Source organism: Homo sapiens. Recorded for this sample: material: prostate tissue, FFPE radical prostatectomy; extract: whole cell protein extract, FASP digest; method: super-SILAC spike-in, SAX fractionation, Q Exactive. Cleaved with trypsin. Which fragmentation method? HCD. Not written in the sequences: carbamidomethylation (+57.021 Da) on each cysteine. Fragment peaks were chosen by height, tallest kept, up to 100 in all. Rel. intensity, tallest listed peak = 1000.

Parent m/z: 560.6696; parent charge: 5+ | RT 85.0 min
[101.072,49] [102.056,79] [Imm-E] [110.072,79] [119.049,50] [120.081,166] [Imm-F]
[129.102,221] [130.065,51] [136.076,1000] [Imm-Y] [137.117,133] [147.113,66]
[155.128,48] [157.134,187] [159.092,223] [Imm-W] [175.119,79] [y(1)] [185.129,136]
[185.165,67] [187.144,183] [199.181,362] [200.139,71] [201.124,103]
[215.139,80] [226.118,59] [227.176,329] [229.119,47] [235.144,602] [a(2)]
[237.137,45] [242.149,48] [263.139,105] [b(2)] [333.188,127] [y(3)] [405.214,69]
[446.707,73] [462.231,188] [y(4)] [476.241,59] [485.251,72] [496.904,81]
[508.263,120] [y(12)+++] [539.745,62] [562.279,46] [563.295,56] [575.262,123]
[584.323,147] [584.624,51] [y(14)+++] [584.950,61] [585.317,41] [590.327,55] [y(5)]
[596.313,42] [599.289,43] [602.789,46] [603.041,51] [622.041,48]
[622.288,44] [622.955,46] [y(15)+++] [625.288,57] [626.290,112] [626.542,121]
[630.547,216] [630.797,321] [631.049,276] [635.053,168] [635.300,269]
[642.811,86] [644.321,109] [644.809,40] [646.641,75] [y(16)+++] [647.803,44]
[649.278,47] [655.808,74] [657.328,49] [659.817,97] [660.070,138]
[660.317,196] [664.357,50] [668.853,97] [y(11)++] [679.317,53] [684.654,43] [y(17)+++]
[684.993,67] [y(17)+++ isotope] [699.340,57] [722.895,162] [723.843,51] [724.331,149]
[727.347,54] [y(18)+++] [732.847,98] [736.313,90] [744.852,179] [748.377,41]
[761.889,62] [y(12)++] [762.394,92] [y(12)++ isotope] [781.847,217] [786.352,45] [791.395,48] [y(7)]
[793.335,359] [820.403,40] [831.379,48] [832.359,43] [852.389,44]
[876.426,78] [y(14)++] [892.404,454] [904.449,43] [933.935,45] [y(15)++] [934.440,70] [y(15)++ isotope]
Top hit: YVENNKNADNDWFRLESNKEGTR, confident, 99%
PTMs: none | Precursor error: +3.8 ppm | Bond coverage: 13 of 22 | Order not fixed by the main ion series: Y1-V2, E3-N5, N10-D11, F13-E16, S17-N18, G21-T22